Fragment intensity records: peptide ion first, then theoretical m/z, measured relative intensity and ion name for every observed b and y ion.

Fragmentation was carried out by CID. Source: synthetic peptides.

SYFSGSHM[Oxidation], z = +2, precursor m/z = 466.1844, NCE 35
166.0532 30 y1
224.0865 60 y4++
251.1026 410 b2
303.1122 20 y2
341.1367 90 y6++
383.6614 30 b7++
390.1442 30 y3
398.1711 190 b3
422.6683 10 y7++
447.1656 160 y4
485.2031 80 b4
534.1977 330 y5
542.2245 20 b5
681.2661 999 y6
766.3155 30 b7

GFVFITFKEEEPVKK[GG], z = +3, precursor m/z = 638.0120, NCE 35
205.0972 50 b2
261.1557 20 y1
293.1896 120 y4++
304.1656 110 b3
389.2507 30 y2
451.2340 60 b4
486.7535 10 y7++
488.3191 20 y3
535.2895 20 b9++
550.8010 60 y8++
564.3181 130 b5
585.3719 370 y4
599.8108 280 b10++
624.3351 180 y9++
664.3321 140 b11++
665.3657 100 b6
674.8590 370 y10++
712.8585 10 b12++
714.4145 60 y5
731.4010 480 y11++
762.3926 10 b13++
804.9352 999 y12++
812.4341 30 b7
826.4401 20 b14++
843.4570 20 y6
854.4694 180 y13++
972.4996 20 y7
1069.5717 20 b9
1198.6143 20 b10
1327.6569 40 b11

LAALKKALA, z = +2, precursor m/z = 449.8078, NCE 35
185.1284 310 b2
201.6392 30 y4++
203.1390 40 y2
256.1656 190 b3
313.2234 50 b6++
322.2287 30 y6++
348.7420 50 b7++
357.7473 999 y7++
369.2496 60 b4
393.2658 599 y8++
402.2711 100 y4
405.2840 380 b8++
497.3446 10 b5
530.3661 260 y5
625.4396 360 b6
643.4501 190 y6
696.4767 210 b7
714.4872 360 y7
785.5244 50 y8
809.5607 10 b8

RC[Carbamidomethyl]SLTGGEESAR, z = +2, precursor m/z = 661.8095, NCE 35
246.1561 20 y2
317.1390 70 b2
333.1881 509 y3
366.6765 20 b7++
404.1711 40 b3
431.1978 30 b8++
460.2276 40 y9++
462.2307 769 y4
495.7191 40 b9++
503.7436 10 y10++
517.2551 210 b4
539.2351 60 b10++
574.7537 80 b11++
583.7590 30 y11++
591.2733 50 y5
618.3028 210 b5
648.2947 100 y6
675.3243 80 b6
705.3162 220 y7
732.3458 140 b7
806.3639 170 y8
861.3883 999 b8
919.4479 160 y9
990.4309 929 b9
1006.4800 330 y10
1077.4629 190 b10
1148.5001 430 b11
1166.5106 539 y11

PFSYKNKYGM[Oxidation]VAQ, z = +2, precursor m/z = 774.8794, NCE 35
245.1284 50 b2
317.1819 20 y3
332.1605 80 b3
406.7022 20 y7++
464.2173 10 y4
495.2238 50 b4
521.2388 30 y5
527.7711 10 y9++
609.3028 10 y10++
616.7921 30 b10++
623.3188 120 b5
652.8188 230 y11++
666.3263 370 b11++
684.3021 110 y6
701.8448 999 b12++
726.3530 90 y12++
737.3617 40 b6
812.3971 80 y7
865.4567 110 b7
926.4400 240 y8
1028.5200 110 b8
1054.5350 90 y9
1085.5415 20 b9
1217.5983 40 y10
1232.5769 40 b10
1304.6304 50 y11
1331.6453 20 b11
1402.6824 40 b12

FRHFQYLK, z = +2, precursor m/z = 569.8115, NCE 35
260.1969 180 y2
276.1630 40 y4++
304.1768 210 b2
358.6850 270 b5++
418.2267 40 y6++
423.2602 310 y3
440.2166 999 b6++
441.2357 150 b3
496.7587 889 b7++
551.3188 679 y4
588.3041 190 b4
698.3872 110 y5
716.3627 519 b5
835.4461 320 y6
879.4260 559 b6
991.5472 20 y7
992.5101 959 b7

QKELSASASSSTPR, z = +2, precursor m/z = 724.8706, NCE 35
547.2834 333 y5
634.3155 500 y6
705.3526 333 y7
792.3846 833 y8
863.4218 666 y9
950.4537 999 y10
1063.5378 500 y11
1192.5804 666 y12

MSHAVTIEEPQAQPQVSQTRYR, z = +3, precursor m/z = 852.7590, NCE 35
338.1823 20 y2
356.1387 40 b3
427.1758 70 b4
526.2442 120 b5
567.8044 40 y9++
627.2919 40 b6
667.3522 50 y11++
711.8377 10 b13++
723.3896 20 y5
731.3815 20 y12++
740.3760 40 b7
760.3641 20 b14++
779.9079 969 y13++
810.4217 20 y6
824.3934 20 b15++
844.4291 110 y14++
869.4186 40 b8
909.4901 390 y7
965.4925 270 y16++
998.4612 70 b9
1016.0164 999 y17++
1065.5505 709 y18++
1101.0691 470 y19++
1134.6014 30 y9
1169.5985 30 y20++
1191.5790 20 b21++
1213.1146 10 y21++
1422.6682 10 b13

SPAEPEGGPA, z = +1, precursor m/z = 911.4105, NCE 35
301.1506 20 y4
385.1718 40 b4
527.2460 999 y6
611.2672 100 b6
656.2886 100 y7
668.2886 120 b7
725.3101 390 b8
727.3257 50 y8
822.3629 30 b9
824.3785 40 y9

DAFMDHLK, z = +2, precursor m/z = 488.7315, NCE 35
147.1128 20 y1
187.0713 130 b2
260.1969 70 y2
334.1397 150 b3
395.6995 999 y6++
397.2558 70 y3
431.2180 320 y7++
465.1802 20 b4
512.2827 200 y4
580.2072 20 b5
643.3232 559 y5
717.2661 70 b6
790.3916 440 y6
830.3502 110 b7